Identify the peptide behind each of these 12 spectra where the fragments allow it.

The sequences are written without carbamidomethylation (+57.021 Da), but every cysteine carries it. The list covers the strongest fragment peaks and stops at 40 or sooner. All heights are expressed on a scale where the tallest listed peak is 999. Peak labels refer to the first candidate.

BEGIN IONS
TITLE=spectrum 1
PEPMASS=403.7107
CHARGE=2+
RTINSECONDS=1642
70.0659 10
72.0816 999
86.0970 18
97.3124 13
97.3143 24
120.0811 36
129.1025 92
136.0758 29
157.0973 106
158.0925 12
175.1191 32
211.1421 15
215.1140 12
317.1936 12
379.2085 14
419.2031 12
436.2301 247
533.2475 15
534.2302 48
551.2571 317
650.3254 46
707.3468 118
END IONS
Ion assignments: none
Hits: not identified

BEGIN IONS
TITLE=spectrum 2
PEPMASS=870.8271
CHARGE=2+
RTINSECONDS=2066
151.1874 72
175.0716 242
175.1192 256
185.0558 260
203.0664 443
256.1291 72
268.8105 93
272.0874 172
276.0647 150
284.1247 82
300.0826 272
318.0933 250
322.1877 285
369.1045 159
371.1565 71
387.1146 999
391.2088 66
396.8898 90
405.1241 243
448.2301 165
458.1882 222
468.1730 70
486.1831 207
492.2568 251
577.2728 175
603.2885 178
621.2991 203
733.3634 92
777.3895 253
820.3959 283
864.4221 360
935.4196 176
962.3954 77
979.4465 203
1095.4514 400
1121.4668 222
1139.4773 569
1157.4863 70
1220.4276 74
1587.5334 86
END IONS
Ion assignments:
a2: 175.0716
y1: 175.1192
b2-H2O: 185.0558
b2: 203.0664
internal-CD: 276.0647
b3-H2O: 300.0826
b3: 318.0933
y2: 322.1877
b4-H2O: 387.1146
y3-H3PO4: 391.2088
b4: 405.1241
b5-H2O: 486.1831
y4-H3PO4: 492.2568
y5-H3PO4: 621.2991
y7-H3PO4: 777.3895
y8-H3PO4: 864.4221
y8: 962.3954
y9-H3PO4: 979.4465
y10-H3PO4: 1139.4773
y10-NH3: 1220.4276
Hits:
- DSDSVCDSGVETS(ph)FR [0.95]

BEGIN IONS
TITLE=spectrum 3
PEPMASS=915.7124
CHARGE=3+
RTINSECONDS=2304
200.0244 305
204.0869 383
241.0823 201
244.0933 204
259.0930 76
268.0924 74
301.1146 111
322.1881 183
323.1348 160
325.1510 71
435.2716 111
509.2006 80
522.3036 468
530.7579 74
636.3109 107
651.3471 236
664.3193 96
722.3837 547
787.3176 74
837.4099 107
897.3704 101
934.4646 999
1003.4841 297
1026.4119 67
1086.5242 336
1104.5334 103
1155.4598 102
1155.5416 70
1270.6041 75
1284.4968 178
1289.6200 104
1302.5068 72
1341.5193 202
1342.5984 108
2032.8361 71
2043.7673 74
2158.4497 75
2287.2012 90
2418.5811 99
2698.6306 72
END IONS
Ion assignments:
internal-EE-H2O: 241.0823
internal-NE: 244.0933
internal-EE: 259.0930
internal-NEG: 301.1146
y2: 322.1881
b3-NH3: 323.1348
y3: 435.2716
b5-NH3: 509.2006
y4: 522.3036
y5: 651.3471
y6: 722.3837
b8: 787.3176
y7: 837.4099
b9-H2O: 897.3704
y8: 934.4646
y9-H3PO4: 1003.4841
b10-H2O: 1026.4119
y10-H3PO4: 1104.5334
b11-H2O: 1155.4598
b12-H2O: 1284.4968
b12: 1302.5068
b13-H2O: 1341.5193
Hits:
- QPNEGSSSQEEEGPSTS(ph)PDAESLFR [0.90]

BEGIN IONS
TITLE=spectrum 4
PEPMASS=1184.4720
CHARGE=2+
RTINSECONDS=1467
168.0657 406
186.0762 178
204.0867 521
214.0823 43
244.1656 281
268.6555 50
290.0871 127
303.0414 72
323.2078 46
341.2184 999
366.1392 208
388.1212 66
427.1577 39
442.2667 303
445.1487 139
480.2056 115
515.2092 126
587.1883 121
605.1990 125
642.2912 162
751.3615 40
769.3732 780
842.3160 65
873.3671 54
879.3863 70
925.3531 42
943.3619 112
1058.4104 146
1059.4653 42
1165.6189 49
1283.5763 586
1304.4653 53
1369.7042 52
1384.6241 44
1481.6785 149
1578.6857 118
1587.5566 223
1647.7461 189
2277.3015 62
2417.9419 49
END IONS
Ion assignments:
b3-H2O: 214.0823
y2: 244.1656
y3-H2O: 323.2078
y3: 341.2184
y4: 442.2667
internal-PQSSD: 515.2092
b7-H2O: 605.1990
y12^2+: 642.2912
y7-H2O: 751.3615
y7: 769.3732
y16^2+: 873.3671
y12: 1283.5763
y13: 1384.6241
y14: 1481.6785
y16-H3PO4: 1647.7461
Hits:
- SSGSSGCPS(ph)PTPQSSDPDDTPPK [0.85]

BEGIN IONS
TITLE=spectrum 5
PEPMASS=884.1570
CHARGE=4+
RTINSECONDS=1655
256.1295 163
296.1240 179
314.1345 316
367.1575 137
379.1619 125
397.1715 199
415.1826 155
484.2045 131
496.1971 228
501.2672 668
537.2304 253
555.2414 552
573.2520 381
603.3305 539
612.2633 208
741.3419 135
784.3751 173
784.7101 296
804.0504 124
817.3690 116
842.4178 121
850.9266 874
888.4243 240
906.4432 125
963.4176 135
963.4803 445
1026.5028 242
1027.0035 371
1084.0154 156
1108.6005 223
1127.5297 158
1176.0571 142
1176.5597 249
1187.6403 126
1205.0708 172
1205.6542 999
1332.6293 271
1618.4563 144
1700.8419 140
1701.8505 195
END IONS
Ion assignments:
internal-SAP: 256.1295
internal-PES-H2O: 296.1240
internal-PES: 314.1345
internal-PEST: 415.1826
internal-EPQE: 484.2045
internal-PCTH: 496.1971
y4: 501.2672
internal-PESTSA: 573.2520
y11^2+: 603.3305
y15-NH3^2+: 842.4178
y15^2+: 850.9266
y16-NH3^2+: 906.4432
y17^2+: 963.4803
y19-H3PO4^2+: 1026.5028
y19-H3PO4^2+ isotope: 1027.0035
y20-H3PO4^2+: 1084.0154
y10: 1108.6005
y21-H3PO4^2+: 1127.5297
y22-H3PO4^2+: 1176.0571
y22-H3PO4^2+ isotope: 1176.5597
y11-H2O: 1187.6403
y11: 1205.6542
y15: 1700.8419
y15 isotope: 1701.8505
Hits:
- SLPESTSAPASGPSDGS(ph)PQPCTHPPGPVKEPQEK [0.90]

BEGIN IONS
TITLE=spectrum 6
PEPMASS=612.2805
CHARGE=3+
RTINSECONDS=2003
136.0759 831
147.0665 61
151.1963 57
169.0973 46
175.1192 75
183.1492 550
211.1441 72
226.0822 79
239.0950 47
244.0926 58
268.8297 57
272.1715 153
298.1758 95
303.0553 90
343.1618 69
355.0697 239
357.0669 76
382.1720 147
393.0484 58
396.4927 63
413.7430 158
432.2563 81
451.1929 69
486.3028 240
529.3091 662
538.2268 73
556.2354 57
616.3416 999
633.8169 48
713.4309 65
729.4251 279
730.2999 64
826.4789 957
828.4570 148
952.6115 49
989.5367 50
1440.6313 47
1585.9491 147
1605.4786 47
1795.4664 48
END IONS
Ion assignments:
immonium Y: 136.0759
internal-PA: 169.0973
y1: 175.1192
internal-PI-CO: 183.1492
internal-PI: 211.1441
b3-H3PO4: 244.0926
internal-PIS: 298.1758
b4-H3PO4: 343.1618
y8^2+: 413.7430
y4: 432.2563
y5: 529.3091
y6: 616.3416
y7: 729.4251
y8: 826.4789
y9: 989.5367
Hits:
- S(ph)SSVGSSSSYPISPAVSR [0.20]
- SS(ph)SVGSSSSYPISPAVSR [0.15]
- SSSVGSS(ph)SSYPISPAVSR [0.15]
- SSS(ph)VGSSSSYPISPAVSR [0.15]
The site of the modification is ambiguous.

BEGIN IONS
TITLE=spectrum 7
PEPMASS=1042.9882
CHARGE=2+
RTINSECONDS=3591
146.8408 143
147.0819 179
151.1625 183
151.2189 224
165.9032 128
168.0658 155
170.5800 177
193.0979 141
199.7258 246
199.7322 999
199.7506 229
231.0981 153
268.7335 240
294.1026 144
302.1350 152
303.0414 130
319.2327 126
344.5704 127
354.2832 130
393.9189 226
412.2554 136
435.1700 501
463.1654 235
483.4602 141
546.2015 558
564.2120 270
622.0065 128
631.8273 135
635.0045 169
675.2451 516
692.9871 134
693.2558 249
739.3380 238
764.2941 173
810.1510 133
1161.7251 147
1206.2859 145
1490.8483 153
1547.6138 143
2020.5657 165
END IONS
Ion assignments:
internal-TEA: 302.1350
y4-H3PO4: 412.2554
a4: 435.1700
b4: 463.1654
b5-H2O: 546.2015
b5: 564.2120
b6-H2O: 675.2451
b6: 693.2558
y7: 739.3380
b7: 764.2941
Hits:
- (pyro)-QMGYTEAIEVIQAASS(ph)PVK [0.85]

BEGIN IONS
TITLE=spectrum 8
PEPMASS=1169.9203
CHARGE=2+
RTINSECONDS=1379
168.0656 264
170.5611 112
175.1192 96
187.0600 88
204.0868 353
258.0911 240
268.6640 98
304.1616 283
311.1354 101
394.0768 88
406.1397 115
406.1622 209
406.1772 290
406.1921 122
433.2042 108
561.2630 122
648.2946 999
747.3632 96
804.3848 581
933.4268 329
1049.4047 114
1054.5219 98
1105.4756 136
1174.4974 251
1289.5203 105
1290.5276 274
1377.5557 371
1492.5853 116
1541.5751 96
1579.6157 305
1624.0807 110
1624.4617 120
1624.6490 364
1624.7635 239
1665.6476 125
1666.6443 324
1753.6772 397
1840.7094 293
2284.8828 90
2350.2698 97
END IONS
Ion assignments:
y1: 175.1192
y2: 304.1616
y3: 433.2042
y4: 561.2630
y5: 648.2946
y6: 747.3632
y7: 804.3848
y8: 933.4268
y10: 1105.4756
y11-H3PO4: 1174.4974
y12-H3PO4: 1289.5203
y16-H3PO4: 1665.6476
Hits:
- SGPCSSSSDSDS(ph)GDEGVSQEER [0.95]

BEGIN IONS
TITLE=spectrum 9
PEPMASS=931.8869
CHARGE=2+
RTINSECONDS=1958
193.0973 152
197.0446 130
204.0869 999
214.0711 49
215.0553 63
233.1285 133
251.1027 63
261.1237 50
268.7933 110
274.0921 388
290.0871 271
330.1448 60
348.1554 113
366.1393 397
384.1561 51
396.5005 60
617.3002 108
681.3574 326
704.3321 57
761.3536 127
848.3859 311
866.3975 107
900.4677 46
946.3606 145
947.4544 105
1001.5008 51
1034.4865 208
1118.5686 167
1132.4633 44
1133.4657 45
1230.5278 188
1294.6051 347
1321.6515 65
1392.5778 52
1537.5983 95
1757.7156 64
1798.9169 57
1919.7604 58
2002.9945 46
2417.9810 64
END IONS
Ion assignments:
a2: 193.0973
internal-YSP-H2O: 330.1448
internal-YSP: 348.1554
b3-H2O: 366.1393
b3: 384.1561
y7-H3PO4: 617.3002
y8-H3PO4: 704.3321
y9-H3PO4: 761.3536
y10-H3PO4: 848.3859
y10: 946.3606
y11-H3PO4: 947.4544
y12-H3PO4: 1034.4865
y12: 1132.4633
y12 isotope: 1133.4657
y14-H3PO4: 1294.6051
y14: 1392.5778
Hits:
- GYYSPYSVSGSGSTAGS(ph)R [0.50]
- GYYSPYSVSGSGS(ph)TAGSR [0.25]
- GYYSPYSVSGSGST(ph)AGSR [0.15]
The site of the modification is ambiguous.

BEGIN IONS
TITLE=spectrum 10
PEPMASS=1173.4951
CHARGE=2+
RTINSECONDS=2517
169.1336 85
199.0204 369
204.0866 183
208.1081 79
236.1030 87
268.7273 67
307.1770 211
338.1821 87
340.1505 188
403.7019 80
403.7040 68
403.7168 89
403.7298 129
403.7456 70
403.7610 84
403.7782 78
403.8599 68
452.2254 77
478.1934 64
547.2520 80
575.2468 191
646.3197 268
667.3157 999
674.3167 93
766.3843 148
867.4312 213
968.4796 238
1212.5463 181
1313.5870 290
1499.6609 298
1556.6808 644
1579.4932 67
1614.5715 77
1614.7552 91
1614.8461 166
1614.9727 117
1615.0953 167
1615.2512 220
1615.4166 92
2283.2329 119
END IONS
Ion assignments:
y2: 338.1821
b3: 340.1505
y3: 452.2254
y5: 667.3157
y6: 766.3843
y7: 867.4312
y8: 968.4796
y10: 1212.5463
y11: 1313.5870
y13: 1499.6609
y14: 1556.6808
Hits:
- (pyro)-QIDSS(ph)PVGGETDETTVSQNYR [0.75]
- (pyro)-QIDS(ph)SPVGGETDETTVSQNYR [0.20]
The site of the modification is ambiguous.

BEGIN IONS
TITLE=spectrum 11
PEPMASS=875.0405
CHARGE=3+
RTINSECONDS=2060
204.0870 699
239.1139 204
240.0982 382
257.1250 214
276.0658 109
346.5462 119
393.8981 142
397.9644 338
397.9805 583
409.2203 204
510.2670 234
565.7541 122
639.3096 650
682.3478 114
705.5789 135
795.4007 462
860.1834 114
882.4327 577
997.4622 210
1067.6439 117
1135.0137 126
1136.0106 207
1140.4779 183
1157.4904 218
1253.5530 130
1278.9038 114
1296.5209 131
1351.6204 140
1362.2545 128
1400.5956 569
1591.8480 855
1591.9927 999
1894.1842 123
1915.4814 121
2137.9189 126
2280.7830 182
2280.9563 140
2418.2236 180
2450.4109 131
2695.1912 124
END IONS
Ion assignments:
b2-H2O: 239.1139
b2-NH3: 240.0982
b2: 257.1250
y3: 409.2203
y4: 510.2670
y5: 639.3096
y7: 795.4007
y8: 882.4327
y9: 997.4622
y20-H3PO4^2+: 1135.0137
y10: 1157.4904
Hits:
- QQIDELRDSDS(ph)VCDSGVETSFR [0.45]
- QQIDELRDS(ph)DSVCDSGVETSFR [0.40]
The site of the modification is ambiguous.

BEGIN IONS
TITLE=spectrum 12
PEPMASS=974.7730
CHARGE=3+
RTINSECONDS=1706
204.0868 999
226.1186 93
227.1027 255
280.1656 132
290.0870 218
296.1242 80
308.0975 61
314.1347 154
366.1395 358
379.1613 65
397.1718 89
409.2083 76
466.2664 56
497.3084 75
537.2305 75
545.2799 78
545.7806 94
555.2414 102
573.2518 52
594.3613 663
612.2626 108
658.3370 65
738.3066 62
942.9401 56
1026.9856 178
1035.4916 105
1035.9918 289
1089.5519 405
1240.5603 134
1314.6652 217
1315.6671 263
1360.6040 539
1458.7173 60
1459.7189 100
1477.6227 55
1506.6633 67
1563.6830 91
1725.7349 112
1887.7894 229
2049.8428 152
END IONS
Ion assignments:
b3-H3PO4: 280.1656
internal-PES-H2O: 296.1242
internal-PES: 314.1347
b4-H3PO4: 409.2083
y5: 497.3084
y10^2+: 545.2799
y10^2+ isotope: 545.7806
internal-PESTSA: 573.2518
y6: 594.3613
y19-NH3^2+: 942.9401
y21-NH3^2+: 1026.9856
y21^2+: 1035.4916
y10: 1089.5519
y12: 1314.6652
y12 isotope: 1315.6671
y14: 1458.7173
y14 isotope: 1459.7189
Hits:
- S(ph)LPESTSAPASGPSDGSPQPCTHPPGPVK [0.55]
- SLPESTS(ph)APASGPSDGSPQPCTHPPGPVK [0.15]
- SLPES(ph)TSAPASGPSDGSPQPCTHPPGPVK [0.10]
- SLPEST(ph)SAPASGPSDGSPQPCTHPPGPVK [0.05]
The site of the modification is ambiguous.

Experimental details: The sample comes from Homo sapiens. The study examines how two DNA damaging agents, etoposide and hydroxyurea, change the phosphorylation of the NF-kB subunit RelA and its binding partners over time in U2OS cells. HA-tagged RelA was immunoprecipitated from cells treated for 30, 60 or 120 min or from DMSO controls, in three biological replicates, and phosphopeptides were quantified label-free. Sample details: strain: U2OS expressing HA-RelA; material: HA-RelA immunoprecipitate from cell lysate; genotype: stable HA-RelA expression; extract: TiO2 phosphopeptide enrichment; medium: DMEM with 10% fetal bovine serum. Digestion: trypsin. Spectra from Q Exactive HF, fragmentation method CID.